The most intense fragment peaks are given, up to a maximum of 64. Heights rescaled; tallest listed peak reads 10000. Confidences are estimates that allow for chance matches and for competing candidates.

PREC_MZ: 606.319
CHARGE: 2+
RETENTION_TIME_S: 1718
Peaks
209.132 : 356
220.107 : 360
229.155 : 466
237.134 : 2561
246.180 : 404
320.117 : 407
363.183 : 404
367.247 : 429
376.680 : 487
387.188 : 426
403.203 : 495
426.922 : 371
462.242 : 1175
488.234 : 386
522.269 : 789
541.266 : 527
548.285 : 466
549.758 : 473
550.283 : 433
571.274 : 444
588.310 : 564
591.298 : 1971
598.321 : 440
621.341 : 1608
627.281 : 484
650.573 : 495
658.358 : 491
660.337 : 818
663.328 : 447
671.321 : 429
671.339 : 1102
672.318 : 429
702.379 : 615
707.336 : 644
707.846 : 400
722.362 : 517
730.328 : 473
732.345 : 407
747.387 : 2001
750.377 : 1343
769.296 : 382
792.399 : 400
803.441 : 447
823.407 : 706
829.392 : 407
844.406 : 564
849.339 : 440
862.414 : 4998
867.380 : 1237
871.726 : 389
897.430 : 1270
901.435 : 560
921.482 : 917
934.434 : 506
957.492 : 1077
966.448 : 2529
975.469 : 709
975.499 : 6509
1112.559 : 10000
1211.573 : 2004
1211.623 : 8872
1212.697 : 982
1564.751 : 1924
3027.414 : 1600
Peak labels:
y2-NH3: 229.155
b2: 237.134
y2: 246.180
internal-GVET: 387.188
b5: 522.269
y5: 591.298
b6: 621.341
y7: 747.387
b7: 750.377
y8-H2O: 844.406
y8: 862.414
y9-H2O: 957.492
b9: 966.448
y9: 975.499
y10: 1112.559
parent: 1211.623
Peptide matches:
1) VHIDGVETDVK (confident, 99%)
Mods: none; Chemical formula: C52H86N14O19; Calculated monoisotopic mass: 1210.6194 Da; Share of listed intensity explained: 60%; Cleavages seen: 8 of 10; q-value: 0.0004; Neutral mass: 1210.623 Da; Stretches of unproven order: T8-D9, V10-K11

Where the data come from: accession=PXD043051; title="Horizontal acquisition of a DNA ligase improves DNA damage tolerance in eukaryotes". The sample was obtained from Adineta vaga. The sample: material: whole animal soluble protein extract. Proteins were cut into peptides with trypsin. What were the spectra measured on? timsTOF Pro.